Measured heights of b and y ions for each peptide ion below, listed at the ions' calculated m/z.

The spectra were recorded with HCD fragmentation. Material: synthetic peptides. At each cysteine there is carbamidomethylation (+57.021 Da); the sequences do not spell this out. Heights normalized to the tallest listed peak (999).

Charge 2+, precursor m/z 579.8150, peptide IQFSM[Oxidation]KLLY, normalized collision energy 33
182.081 500 y(1)
242.150 999 b(2)
295.165 250 y(2)
376.194 90 b(6) 2+
389.218 120 b(3)
432.736 50 b(7) 2+
476.250 170 b(4)
536.344 140 y(4)
683.380 70 y(5)
751.381 180 b(6)
770.412 160 y(6)
864.465 420 b(7)
917.480 390 y(7)
977.549 80 b(8)
1045.539 30 y(8)

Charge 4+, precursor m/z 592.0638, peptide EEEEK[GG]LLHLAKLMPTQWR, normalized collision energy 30
175.119 30 y(1)
245.132 20 y(3) 2+
259.092 120 b(2)
344.182 440 y(5) 2+
361.198 50 y(2)
409.703 40 y(6) 2+
460.924 110 y(11) 3+
489.257 130 y(3)
498.618 40 y(12) 3+
530.292 50 y(8) 2+
536.313 60 y(13) 3+
565.811 60 y(9) 2+
590.305 170 y(4)
617.026 110 y(14) 3+
622.353 120 y(10) 2+
660.040 80 y(15) 3+
687.357 999 y(5)
690.882 200 y(11) 2+
703.054 90 y(16) 3+
746.068 40 y(17) 3+
747.424 90 y(12) 2+
774.425 60 b(12) 2+
803.966 50 y(13) 2+
818.398 140 y(6)
925.035 20 y(14) 2+
931.482 90 y(7)
1059.577 20 y(8)
1130.614 20 y(9)

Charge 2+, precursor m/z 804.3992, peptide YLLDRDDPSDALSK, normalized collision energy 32
147.113 230 y(1)
234.145 789 y(2)
277.155 200 b(2)
347.229 190 y(3)
390.239 10 b(3)
418.266 310 y(4)
505.266 20 b(4)
533.293 40 y(5)
552.270 110 y(10) 2+
595.770 280 b(10) 2+
620.325 20 y(6)
631.288 150 b(11) 2+
661.367 30 b(5)
666.326 40 y(12) 2+
687.830 10 b(12) 2+
717.378 509 y(7)
722.868 40 y(13) 2+
731.346 30 b(13) 2+
776.394 110 b(6)
832.405 40 y(8)
891.421 999 b(7)
947.432 20 y(9)
988.473 10 b(8)
1075.505 40 b(9)
1103.533 20 y(10)
1190.532 480 b(10)
1218.560 20 y(11)
1261.570 380 b(11)
1331.644 40 y(12)
1374.654 260 b(12)
1461.686 90 b(13)